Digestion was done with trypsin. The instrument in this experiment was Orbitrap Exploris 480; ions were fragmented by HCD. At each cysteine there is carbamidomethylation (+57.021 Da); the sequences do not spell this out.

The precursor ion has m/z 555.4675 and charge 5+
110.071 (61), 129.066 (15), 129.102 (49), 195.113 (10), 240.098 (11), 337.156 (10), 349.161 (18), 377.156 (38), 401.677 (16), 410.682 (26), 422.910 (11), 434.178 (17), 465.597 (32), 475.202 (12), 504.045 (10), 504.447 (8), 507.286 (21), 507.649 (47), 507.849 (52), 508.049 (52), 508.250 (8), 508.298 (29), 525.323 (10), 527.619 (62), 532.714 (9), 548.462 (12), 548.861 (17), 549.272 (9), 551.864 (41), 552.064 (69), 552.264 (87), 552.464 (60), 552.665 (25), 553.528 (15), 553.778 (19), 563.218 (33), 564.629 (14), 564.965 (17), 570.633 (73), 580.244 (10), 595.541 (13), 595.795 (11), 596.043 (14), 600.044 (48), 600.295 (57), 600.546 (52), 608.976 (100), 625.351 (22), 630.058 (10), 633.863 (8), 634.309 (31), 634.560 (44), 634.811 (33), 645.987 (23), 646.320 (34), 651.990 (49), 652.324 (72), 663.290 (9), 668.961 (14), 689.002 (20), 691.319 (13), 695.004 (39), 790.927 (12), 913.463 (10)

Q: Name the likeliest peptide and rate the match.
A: (-17.03)-QQHGEKEEDEGEQPRPFPFPRPR, probability 99%

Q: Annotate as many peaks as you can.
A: 608.976 = y_15³⁺ | 552.264 = precursor-NH3⁵⁺ 13C | 570.633 = y_14³⁺ | 652.324 = y_16³⁺ 13C | 552.064 = precursor-NH3⁵⁺ | 527.619 = y_13³⁺ | 110.071 = H immonium | 552.464 = precursor-NH3⁵⁺ 13C2 | 507.849 = y_21⁵⁺ 13C | 508.049 = y_21⁵⁺ 13C2 | 651.990 = y_16³⁺ | 507.649 = y_21⁵⁺ | 551.864 = precursor-H2O⁵⁺ | 695.004 = y_17³⁺ | 377.156 = b_3 | 563.218 = b_5 | 465.597 = y_11³⁺ | 508.298 = y_4-NH3 | 410.682 = b_7²⁺ | 552.665 = precursor-NH3⁵⁺ 13C3 | 625.351 = y_10-NH3²⁺ | 507.286 = y_8²⁺ | 349.161 = a_3 | 434.178 = b_4 | 401.677 = b_7-H2O²⁺ | 668.961 = b_17³⁺ | 691.319 = b_6 | 790.927 = y_13²⁺ | 475.202 = b_8²⁺ | 240.098 = b_2 | 422.910 = y_10³⁺ | 337.156 = b_6-H2O²⁺ | 525.323 = y_4 | 532.714 = b_9²⁺ | 508.250 = y_21⁵⁺ 13C3 | 633.863 = y_10²⁺